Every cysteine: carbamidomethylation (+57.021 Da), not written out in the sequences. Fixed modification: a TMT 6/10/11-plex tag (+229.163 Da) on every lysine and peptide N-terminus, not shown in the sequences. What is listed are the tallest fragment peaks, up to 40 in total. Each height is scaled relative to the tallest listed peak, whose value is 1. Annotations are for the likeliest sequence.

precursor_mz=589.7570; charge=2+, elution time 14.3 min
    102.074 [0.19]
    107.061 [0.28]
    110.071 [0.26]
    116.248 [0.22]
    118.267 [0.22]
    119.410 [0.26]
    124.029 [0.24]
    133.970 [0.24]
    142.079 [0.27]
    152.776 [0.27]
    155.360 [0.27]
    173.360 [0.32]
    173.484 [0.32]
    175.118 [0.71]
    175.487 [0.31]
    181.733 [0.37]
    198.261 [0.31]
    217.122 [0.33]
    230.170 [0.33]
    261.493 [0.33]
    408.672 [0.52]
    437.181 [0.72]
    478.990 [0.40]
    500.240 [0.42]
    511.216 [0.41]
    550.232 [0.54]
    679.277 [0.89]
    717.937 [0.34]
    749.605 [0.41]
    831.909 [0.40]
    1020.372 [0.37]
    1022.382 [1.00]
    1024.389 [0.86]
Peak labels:
y1 +R 175.118
y4 +HGM 500.240
b2 +CC 550.232
b3 +E 679.277
b4++ +H 408.672
b5++ +G 437.181
immonium H 110.071
cleaved tag 230.170
Top hit: CCEHGMR
Probability correct: 0.95
Chemical formula: C42[13C]4H76N15[15N]O14S3
Calculated monoisotopic mass: 1177.4994 Da
Precursor mass error: +0.1 ppm
Intensity explained: 33%

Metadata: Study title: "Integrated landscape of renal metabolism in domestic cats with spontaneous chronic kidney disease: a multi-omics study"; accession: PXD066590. Sample origin: Felis catus. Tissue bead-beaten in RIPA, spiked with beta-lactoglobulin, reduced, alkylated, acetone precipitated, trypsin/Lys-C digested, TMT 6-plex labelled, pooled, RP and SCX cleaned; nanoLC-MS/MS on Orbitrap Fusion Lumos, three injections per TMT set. Recorded for this sample: material: kidney medulla. Digestion enzyme: trypsin. The peptides were measured on Orbitrap Fusion Lumos.